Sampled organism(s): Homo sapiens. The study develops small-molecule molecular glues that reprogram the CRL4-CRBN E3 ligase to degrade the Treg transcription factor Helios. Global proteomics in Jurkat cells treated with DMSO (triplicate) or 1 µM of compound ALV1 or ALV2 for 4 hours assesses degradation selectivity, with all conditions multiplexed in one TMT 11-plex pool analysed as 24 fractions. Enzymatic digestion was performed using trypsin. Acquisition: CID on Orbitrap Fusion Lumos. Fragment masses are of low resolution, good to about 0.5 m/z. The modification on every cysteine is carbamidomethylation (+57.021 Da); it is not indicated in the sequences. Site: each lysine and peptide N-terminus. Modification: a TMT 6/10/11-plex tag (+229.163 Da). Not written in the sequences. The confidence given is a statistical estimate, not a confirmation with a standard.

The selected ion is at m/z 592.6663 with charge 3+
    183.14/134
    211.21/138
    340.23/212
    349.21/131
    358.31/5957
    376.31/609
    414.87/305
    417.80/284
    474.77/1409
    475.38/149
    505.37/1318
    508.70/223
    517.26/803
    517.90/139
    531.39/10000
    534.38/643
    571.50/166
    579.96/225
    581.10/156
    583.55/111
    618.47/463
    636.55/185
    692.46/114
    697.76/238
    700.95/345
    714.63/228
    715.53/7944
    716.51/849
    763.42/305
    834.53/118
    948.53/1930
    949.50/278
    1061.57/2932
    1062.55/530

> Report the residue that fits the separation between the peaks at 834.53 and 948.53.
The residue matching the gap of 114.00 is asparagine (N), residue mass 114.04.

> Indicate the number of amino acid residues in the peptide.
Residue count: 11.

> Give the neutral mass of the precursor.
(m/z − 1.00728) × 3 = 1774.977 Da.

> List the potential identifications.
{"MCLEANIPLEK": 0.99}

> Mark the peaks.
358.31 y1-H2O or y4^2
376.31 y1
414.87 y5^2
417.80 b5^2
474.77 b6^2
505.37 y2
531.39 b7^2
579.96 b8^2
618.47 y3
700.95 b10^2
715.53 y4
716.51 y4 iso1
763.42 b4
834.53 b5
948.53 b6
949.50 b6 iso1
1061.57 b7
1062.55 b7 iso1

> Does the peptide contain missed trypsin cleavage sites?
Zero missed sites.